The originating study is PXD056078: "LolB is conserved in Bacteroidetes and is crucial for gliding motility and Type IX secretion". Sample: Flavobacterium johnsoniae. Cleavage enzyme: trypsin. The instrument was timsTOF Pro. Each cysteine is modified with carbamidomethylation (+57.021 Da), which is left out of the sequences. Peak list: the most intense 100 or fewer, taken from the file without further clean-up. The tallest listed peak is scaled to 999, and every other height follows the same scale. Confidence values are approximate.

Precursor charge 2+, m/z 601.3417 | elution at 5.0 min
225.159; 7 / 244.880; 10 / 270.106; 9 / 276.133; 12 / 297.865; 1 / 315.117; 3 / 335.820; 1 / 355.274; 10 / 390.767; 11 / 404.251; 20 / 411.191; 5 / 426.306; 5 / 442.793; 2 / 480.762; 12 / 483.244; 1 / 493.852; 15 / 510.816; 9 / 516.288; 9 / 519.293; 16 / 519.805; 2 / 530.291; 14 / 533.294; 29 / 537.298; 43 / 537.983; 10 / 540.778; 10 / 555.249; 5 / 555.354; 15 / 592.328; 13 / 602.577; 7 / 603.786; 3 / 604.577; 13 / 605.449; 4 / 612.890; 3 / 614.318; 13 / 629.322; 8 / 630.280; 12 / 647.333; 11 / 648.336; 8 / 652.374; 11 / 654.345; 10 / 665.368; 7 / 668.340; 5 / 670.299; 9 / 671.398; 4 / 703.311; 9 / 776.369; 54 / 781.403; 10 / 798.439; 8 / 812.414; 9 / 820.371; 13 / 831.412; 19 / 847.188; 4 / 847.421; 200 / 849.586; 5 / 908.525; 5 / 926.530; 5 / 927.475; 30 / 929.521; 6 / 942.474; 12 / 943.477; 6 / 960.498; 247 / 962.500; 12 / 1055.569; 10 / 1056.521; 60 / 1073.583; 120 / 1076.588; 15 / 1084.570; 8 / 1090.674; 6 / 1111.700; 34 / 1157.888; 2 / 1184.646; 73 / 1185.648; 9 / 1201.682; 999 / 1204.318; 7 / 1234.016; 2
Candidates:
1) KIIAENEKEK, 99%
Modifications: none
Precursor mass error: -2.1 ppm
Share of listed intensity explained: 78%
Bond coverage: 9 of 9
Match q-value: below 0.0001
Protein: Septal ring factor EnvC, activator of murein hydrolases AmiA and AmiB (SAMN05444388_101879, A0A1M5HIX9)
Protein positions: 181-190
Matched peaks: 225.16 = b2-NH3 | 355.27 = b3 | 404.25 = y3 | 426.31 = b4 | 480.76 = y8(2+) | 519.29 = b9-H2O(2+) | 533.29 = y4 | 537.30 = y9(2+) | 555.35 = b5 | 592.33 = precursor-H2O(2+) | 629.32 = y5-H2O | 647.33 = y5 | 648.34 = y5 M+1 | 652.37 = b6-NH3 | 776.37 = y6 | 781.40 = b7-NH3 | 798.44 = b7 | 847.42 = y7 | 908.53 = b8-H2O | 926.53 = b8 | 942.47 = y8-H2O | 943.48 = y8-H2O M+1 | 960.50 = y8 | 1055.57 = b9 | 1073.58 = y9 | 1201.68 = precursor